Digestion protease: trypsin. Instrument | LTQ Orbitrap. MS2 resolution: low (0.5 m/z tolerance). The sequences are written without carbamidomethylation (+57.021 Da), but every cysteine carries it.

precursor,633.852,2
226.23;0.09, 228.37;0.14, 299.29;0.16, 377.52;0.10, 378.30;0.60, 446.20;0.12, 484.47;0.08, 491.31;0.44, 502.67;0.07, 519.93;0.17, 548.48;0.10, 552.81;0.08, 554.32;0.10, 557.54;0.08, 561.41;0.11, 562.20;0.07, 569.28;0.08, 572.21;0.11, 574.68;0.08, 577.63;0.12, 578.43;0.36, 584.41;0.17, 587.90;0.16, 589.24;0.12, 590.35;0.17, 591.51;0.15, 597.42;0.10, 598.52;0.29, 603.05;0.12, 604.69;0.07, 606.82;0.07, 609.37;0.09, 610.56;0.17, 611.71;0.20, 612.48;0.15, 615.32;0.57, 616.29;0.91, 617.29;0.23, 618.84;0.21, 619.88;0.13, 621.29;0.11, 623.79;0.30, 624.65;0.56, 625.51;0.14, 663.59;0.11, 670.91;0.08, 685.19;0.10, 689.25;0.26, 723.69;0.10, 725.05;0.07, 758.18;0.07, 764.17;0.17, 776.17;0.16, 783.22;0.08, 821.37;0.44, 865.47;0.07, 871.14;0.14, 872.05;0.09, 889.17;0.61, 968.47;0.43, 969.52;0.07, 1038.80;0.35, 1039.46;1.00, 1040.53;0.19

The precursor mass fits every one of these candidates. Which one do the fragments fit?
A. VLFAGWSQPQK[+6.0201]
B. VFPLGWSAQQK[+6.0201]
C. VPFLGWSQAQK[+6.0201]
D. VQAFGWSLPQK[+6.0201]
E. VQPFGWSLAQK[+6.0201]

D
b and y ions matched: 3 for A, 2 for B, 2 for C, 16 for D and 5 for E.

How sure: 0.99
Peak assignments: [(1039.46, "y9"), (889.17, "b8"), (378.30, "y3"), (624.65, "prec-H2O^2"), (491.31, "y4"), (821.37, "y7"), (968.47, "y8"), (578.43, "y5"), (689.25, "b6"), (1040.53, "y9 13C"), (584.41, "y10^2"), (299.29, "b3"), (776.17, "b7"), (446.20, "b4"), (758.18, "b7-H2O")]